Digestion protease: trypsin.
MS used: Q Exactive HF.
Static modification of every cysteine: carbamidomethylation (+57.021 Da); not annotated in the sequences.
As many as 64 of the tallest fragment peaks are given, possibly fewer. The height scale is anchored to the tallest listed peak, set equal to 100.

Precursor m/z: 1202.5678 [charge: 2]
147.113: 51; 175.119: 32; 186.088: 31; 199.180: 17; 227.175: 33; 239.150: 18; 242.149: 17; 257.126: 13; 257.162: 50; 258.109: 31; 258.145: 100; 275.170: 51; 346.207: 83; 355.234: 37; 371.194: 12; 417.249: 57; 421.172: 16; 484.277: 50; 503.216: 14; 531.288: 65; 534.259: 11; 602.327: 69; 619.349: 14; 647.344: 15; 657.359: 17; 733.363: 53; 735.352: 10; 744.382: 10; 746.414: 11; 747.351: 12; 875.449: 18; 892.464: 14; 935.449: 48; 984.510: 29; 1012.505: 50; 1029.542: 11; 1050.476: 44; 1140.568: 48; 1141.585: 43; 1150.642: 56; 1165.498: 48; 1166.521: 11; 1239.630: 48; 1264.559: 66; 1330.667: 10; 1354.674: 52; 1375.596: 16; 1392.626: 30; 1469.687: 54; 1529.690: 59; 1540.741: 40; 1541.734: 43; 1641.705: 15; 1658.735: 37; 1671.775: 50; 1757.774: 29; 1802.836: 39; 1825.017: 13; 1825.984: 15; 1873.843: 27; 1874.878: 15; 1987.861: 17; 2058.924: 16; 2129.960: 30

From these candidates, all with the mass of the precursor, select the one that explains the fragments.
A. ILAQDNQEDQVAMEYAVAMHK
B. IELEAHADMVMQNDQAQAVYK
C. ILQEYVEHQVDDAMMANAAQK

ILQEYVEHQVDDAMMANAAQK, choice C. Count the b and y ions that match: 2 for A, 1 for B and 34 for C.

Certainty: 0.99
Labelled peaks: y1 (147.113), AN internal (186.088), a2 (199.180), b2 (227.175), LQ internal (242.149), ANA internal (257.126), y2-H2O (257.162), QE internal (258.109), y2-NH3 (258.145), y2 (275.170), y3 (346.207), b3 (355.234), LQE internal (371.194), y4 (417.249), QEY internal (421.172), b4 (484.277), y5 (531.288), LQEY internal (534.259), y6 (602.327), a5 (619.349), b5 (647.344), y7 (733.363), b12 2+ (735.352), b6 (746.414), b7 (875.449), y9 (935.449), a8 (984.510), b8 (1012.505), y10 (1050.476), b9 (1140.568), y11 (1165.498), b10 (1239.630), y12 (1264.559), b11 (1354.674), y13-NH3 (1375.596), y13 (1392.626), b12 (1469.687), y14 (1529.690), b13 (1540.741), b13 M+1 (1541.734), y15-NH3 (1641.705), y15 (1658.735), b14 (1671.775), y16 (1757.774), b15 (1802.836), b16 (1873.843), b17 (1987.861), b18 (2058.924), b19 (2129.960)